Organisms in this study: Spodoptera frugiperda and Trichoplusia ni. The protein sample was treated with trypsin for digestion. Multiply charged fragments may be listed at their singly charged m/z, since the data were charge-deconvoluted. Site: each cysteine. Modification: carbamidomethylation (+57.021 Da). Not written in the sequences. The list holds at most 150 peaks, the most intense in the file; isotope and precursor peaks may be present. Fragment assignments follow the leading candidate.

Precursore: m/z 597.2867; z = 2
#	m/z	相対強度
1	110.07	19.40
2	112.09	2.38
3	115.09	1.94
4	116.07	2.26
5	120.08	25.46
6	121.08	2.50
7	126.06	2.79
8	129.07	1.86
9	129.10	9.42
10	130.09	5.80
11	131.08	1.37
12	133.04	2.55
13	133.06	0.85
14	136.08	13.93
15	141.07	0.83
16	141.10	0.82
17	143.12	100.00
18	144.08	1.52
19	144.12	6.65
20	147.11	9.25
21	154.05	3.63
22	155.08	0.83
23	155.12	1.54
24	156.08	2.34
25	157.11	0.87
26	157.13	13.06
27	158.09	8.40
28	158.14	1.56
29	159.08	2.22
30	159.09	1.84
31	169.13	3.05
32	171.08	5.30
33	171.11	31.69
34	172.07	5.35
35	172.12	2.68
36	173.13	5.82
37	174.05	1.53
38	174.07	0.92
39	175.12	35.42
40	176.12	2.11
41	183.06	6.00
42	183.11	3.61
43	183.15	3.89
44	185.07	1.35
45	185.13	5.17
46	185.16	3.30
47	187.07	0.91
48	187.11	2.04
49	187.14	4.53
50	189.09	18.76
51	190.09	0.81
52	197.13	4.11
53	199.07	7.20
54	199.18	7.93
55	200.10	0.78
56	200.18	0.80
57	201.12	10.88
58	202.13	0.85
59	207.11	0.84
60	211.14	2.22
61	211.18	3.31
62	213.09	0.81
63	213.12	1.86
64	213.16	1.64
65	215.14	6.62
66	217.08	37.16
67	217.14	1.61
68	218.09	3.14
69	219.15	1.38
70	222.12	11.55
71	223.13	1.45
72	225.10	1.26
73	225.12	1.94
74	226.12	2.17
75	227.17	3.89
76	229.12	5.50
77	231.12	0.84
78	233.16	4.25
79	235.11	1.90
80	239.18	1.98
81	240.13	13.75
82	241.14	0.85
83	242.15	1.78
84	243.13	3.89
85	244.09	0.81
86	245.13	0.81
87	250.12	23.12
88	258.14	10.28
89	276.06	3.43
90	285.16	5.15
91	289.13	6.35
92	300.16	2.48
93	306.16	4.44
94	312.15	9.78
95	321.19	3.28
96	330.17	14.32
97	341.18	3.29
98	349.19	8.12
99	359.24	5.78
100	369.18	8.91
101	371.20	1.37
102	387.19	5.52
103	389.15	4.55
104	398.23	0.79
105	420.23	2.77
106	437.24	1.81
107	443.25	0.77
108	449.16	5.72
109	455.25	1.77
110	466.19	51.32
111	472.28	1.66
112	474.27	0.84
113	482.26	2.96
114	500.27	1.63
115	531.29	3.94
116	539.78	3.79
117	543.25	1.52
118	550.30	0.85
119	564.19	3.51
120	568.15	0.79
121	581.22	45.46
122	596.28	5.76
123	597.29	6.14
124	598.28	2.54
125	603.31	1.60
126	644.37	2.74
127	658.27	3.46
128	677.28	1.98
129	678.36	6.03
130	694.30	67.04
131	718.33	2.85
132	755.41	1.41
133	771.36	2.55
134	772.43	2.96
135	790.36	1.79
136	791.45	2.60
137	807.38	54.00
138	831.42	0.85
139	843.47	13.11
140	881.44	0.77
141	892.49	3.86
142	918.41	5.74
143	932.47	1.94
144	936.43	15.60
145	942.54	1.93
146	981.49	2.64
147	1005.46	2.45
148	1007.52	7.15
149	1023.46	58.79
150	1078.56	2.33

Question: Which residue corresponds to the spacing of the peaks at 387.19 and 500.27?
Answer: The match is leucine or isoleucine (L/I): gap 113.08, residue mass 113.08.

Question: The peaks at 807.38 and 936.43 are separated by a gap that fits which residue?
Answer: Subtraction gives 129.05, which matches the residue mass of glutamate (E) (129.04).

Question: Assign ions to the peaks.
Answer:
m/z 175.12: y1
m/z 306.16: y2
m/z 466.19: y3
m/z 581.22: y4
m/z 694.30: y5
m/z 807.38: y6
m/z 936.43: y7
m/z 1023.46: y8
m/z 171.11: b2
m/z 258.14: b3
m/z 387.19: b4
m/z 500.27: b5
m/z 157.11: y1-H2O
m/z 158.09: y1-NH3
m/z 289.13: y2-NH3
m/z 449.16: y3-NH3
m/z 564.19: y4-NH3
m/z 677.28: y5-NH3
m/z 790.36: y6-NH3
m/z 918.41: y7-H2O
m/z 1005.46: y8-H2O
m/z 240.13: b3-H2O
m/z 369.18: b4-H2O
m/z 482.26: b5-H2O
m/z 143.12: a2
m/z 472.28: a5
m/z 173.13: internal IS-CO
m/z 183.11: internal IS-H2O
m/z 189.09: internal SE-CO
m/z 199.07: internal SE-H2O
m/z 199.18: internal LL-CO
m/z 201.12: internal IS
m/z 215.14: internal EL-CO
m/z 217.08: internal SE
m/z 225.12: internal EL-H2O
m/z 227.17: internal LL
m/z 229.12: internal LD
m/z 243.13: internal EL
m/z 276.06: internal DC
m/z 312.15: internal ISE-H2O
m/z 330.17: internal ISE
m/z 389.15: internal LDC
m/z 443.25: internal ISEL
m/z 112.09: immonium R-NH3
m/z 133.04: immonium C(cam)
m/z 144.12: a2 M+1
m/z 172.12: b2 M+1
m/z 176.12: y1 M+1
m/z 190.09: internal SE-CO M+1
m/z 200.18: internal LL-CO M+1
m/z 202.13: internal IS M+1
m/z 218.09: internal SE M+1
m/z 241.14: b3-H2O M+1

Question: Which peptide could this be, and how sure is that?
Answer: GISELLDCMR, probability 99%